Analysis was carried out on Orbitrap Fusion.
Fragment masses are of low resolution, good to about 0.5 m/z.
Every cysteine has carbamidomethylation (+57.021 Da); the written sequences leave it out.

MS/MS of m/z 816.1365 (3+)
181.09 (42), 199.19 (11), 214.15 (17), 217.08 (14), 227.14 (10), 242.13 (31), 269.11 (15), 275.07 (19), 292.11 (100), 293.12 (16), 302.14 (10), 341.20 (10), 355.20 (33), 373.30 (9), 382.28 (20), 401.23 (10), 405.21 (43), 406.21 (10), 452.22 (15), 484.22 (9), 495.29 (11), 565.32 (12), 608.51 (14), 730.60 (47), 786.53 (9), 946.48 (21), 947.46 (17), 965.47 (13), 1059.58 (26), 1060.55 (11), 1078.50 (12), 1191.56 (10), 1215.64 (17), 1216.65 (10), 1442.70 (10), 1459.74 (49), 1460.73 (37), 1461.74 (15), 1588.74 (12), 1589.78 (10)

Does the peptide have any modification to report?
Yes, specifically a heavy SILAC label on K21.

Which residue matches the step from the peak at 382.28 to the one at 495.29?
The gap is 113.01, which matches leucine or isoleucine (L/I), residue mass 113.08.

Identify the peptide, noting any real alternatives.
YQLLQLVEPFGVISNHLILNK[Label:13C(6)15N(2)]
Match confidence: 0.99

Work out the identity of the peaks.
y2 = 269.11, b2-NH3 = 275.07, b2 = 292.11, y6^2 = 373.30, y3 = 382.28, b3 = 405.21, b3 iso1 = 406.21, y4 = 495.29, y11^2 or y5 = 608.51, y13^2 = 730.60, y8 = 946.48, y17^2 = 965.47, y9 = 1059.58, y9 iso1 = 1060.55, y19^2 = 1078.50, y11 = 1215.64, y11 iso1 = 1216.65, y13 = 1459.74, y13 iso1 = 1460.73, y14 = 1588.74, y14 iso1 = 1589.78

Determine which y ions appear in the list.
y2, y3, y4, y6, y8, y9, y11, y13, y14, y17 and y19.

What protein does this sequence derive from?
Matrin-3 (MATR3, P43243), residues 413 to 433.